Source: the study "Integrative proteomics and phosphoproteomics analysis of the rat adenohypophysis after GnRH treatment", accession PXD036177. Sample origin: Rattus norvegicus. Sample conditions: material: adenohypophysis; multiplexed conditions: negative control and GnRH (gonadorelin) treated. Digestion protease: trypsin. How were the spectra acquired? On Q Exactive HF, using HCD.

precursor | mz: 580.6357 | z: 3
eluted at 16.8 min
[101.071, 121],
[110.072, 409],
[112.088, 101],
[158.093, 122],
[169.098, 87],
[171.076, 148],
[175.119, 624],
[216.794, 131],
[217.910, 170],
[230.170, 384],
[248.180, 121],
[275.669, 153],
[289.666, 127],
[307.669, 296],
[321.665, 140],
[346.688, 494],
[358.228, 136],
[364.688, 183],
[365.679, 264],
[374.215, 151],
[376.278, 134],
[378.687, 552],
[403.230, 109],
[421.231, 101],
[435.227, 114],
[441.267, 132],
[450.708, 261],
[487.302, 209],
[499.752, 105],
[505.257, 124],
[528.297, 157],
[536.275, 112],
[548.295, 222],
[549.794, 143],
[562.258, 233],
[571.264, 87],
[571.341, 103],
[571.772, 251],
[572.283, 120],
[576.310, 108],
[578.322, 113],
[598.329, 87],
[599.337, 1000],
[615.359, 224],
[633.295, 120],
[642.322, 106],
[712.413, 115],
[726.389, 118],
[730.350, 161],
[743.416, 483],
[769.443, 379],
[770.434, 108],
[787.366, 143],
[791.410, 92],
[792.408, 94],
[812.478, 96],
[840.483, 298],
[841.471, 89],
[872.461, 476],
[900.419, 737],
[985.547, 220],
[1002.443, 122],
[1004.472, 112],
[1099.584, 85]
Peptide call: [TMT6plex]-GAP[Oxidation]GAIGAP[Oxidation]GPAGASGDR (prob. 75%)
Explained peaks: y1 (175.119), y6 (562.258), y7 (633.295), y8 (730.350), y8++ (365.679), y9 (787.366), y10 (900.419), y10++ (450.708), b2 (358.228), b4 (528.297), b5 (599.337), b6 (712.413), b7 (769.443), b8 (840.483), y1-NH3 (158.093), a5 (571.341), a8 (812.478), imm(R-NH3) (112.088), cleaved tag (230.170)